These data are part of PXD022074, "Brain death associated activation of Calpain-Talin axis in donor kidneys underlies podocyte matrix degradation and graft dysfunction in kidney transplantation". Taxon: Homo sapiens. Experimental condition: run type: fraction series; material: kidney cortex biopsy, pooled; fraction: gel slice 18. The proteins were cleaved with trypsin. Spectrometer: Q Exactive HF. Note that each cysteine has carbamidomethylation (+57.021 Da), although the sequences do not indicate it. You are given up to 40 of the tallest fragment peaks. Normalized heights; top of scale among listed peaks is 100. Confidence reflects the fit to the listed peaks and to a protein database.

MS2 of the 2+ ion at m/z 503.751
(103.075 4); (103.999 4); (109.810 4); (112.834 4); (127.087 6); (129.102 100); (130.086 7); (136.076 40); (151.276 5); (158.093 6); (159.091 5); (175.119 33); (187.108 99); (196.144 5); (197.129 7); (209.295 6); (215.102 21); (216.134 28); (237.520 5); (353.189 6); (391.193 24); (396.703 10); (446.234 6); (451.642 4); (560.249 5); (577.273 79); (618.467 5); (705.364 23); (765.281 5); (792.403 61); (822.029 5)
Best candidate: DVSKWSER 99%
Modified residues: none; Formula: C43H67N13O15; Calculated monoisotopic mass: 1005.4880 Da; Backbone bonds with an ion: 6 of 7; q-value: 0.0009; Precursor neutral mass: 1005.487 Da; Order not shown by the fragments: S6-E7
Marked peaks:
- 158.093: y1-NH3
- 159.091: imm W
- 175.119: y1
- 187.108: a2
- 215.102: b2
- 216.134: int(SK)
- 353.189: y5++
- 391.193: y3
- 396.703: y6++
- 446.234: y7++
- 560.249: y4-NH3
- 577.273: y4
- 705.364: y5
- 792.403: y6